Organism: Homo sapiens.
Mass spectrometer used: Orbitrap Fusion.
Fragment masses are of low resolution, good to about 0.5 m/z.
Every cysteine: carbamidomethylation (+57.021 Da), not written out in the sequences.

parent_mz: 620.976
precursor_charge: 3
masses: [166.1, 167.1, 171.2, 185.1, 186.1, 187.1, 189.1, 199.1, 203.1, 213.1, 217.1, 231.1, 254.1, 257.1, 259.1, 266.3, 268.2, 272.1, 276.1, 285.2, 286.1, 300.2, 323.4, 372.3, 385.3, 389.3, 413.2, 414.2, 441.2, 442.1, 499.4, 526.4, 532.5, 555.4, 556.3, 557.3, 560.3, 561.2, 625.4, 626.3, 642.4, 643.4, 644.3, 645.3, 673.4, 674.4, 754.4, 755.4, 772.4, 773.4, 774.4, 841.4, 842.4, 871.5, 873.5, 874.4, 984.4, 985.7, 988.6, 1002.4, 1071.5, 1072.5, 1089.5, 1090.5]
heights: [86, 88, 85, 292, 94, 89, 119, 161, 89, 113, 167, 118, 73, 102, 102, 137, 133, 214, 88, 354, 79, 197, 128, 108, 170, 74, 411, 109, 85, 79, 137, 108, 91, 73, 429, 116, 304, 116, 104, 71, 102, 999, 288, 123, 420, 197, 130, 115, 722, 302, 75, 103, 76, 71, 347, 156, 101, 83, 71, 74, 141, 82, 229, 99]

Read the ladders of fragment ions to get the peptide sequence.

At charge 3+, a precursor m/z of 620.976 gives a neutral mass of 1859.906 Da.

y series, read from the C-terminus, beginning at water plus a proton (19.018):
y? 185.1: +166.1 = an unassigned stretch
y? 272.1: +87.0 = S
y? 385.3: +113.2 = L/I
y? 499.4: +114.1 = N
y? 556.3: +56.9 = G
y? 643.4: +87.1 = S
y? 873.5: +230.1 = tentatively D + D, or E + T, or M + V, order unknown
y? 1002.4: +128.9 = E
Remaining mass between the last y ion and MH+: 858.5 = an unassigned stretch

b ladder, starting at 1.007 for a proton, read from the N-terminus:
b2 285.2: +284.2 = tentatively F + H, or H + M(+15.99), or K/Q + R, order unknown
b3 413.2: +128.0 = K/Q
b4 560.3: +147.1 = F
b5 673.4: +113.1 = L/I
b? 988.6: +315.2 = tentatively E + W, order unknown

Across the two ladders, b 673.4 to the complement of y 1002.4: 186.1 = tentatively W, or A + D, or E + G, or S + V, order unknown

The steps fix <gap 284.2>(K/Q)FL<gap 186.1>E<gap 230.1>SGNLS<gap 166.1>, where a mass stands for residues that they leave open. Mass does not tell L from I, so L stands for either.

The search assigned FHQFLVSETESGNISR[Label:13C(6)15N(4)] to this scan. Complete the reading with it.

The gap of 284.2 is FH, calculated 284.127.
The gap of 186.1 is VS, calculated 186.100.
The gap of 230.1 is TE, calculated 230.090.
The gap of 166.1 is R[Label:13C(6)15N(4)], calculated 166.109.
Peptide mass: 1859.904 Da (calculated).

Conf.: 99%
Assigned peaks: 643.4 y6 | 772.4 y7 or b6 | 556.3 y5 | 673.4 b5 | 413.2 b3 | 285.2 b2 | 873.5 y8 | 560.3 b4 | 185.1 y1 | 644.3 y6 13C | 1089.5 y10 or b9 | 272.1 y2 | 674.4 b5 13C | 385.3 y3 | 874.4 y8 13C | 1071.5 b9-18 or y10-18 | 499.4 y4 | 754.4 y7-18 or b6-18 | 557.3 y5 13C | 561.2 b4 13C | 414.2 b3 13C | 841.4 b7-18 | 257.1 a2 | 167.1 y1-18 | 1002.4 y9 | 254.1 y2-18 | 988.6 b8